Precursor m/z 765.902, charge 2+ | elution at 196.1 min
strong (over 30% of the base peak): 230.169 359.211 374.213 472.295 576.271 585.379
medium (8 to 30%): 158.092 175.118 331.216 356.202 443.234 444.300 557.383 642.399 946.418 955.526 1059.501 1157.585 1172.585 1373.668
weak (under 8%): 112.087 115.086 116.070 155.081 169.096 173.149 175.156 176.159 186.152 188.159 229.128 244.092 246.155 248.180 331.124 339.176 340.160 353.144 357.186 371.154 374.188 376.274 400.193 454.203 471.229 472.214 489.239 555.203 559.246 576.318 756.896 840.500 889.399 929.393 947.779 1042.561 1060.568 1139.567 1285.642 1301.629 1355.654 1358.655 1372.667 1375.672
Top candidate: [+229.1629]-ELIGPTDSN[+0.9840]QAR (99%)
PTMs: a TMT 6/10/11-plex tag on the N-terminus and deamidation on N9
Monoisotopic mass: 1529.7888 Da
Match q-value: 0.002
Organism: Chlamydomonas reinhardtii
Measured neutral mass: 1529.789 Da
Stretches of unproven order: P5-T6
What each peak is: 112.087 = immonium R-17 | 155.081 = internal GP | 158.092 = y(1)-17 | 175.118 = y(1) | 229.128 = y(2)-17 | 230.169 = whole tag | 244.092 = internal N[+0.9840]Q | 246.155 = y(2) | 331.124 = internal SN[+0.9840]Q | 331.216 = a(1) | 356.202 = y(3)-18 | 357.186 = y(3)-17 | 359.211 = b(1) | 371.154 = internal GPTD | 374.213 = y(3) | 444.300 = a(2) | 471.229 = y(4)-18 | 472.214 = y(4)-17 | 472.295 = b(2) | 489.239 = y(4) | 557.383 = a(3) | 559.246 = y(5)-17 | 576.271 = y(5) | 585.379 = b(3) | 642.399 = b(4) | 756.896 = parent-18^2 | 840.500 = b(6) | 889.399 = y(8) | 929.393 = y(9)-17 | 946.418 = y(9) | 955.526 = b(7) | 1042.561 = b(8) | 1059.501 = y(10) | 1139.567 = b(9)-18 | 1157.585 = b(9) | 1172.585 = y(11) | 1285.642 = b(10)

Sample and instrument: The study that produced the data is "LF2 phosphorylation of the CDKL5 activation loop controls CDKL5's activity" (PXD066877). The origin of the sample is Chlamydomonas reinhardtii. Sample details: method: TMT 6-plex, Q Exactive Plus. Protease: trypsin. Fragmentation was done with HCD.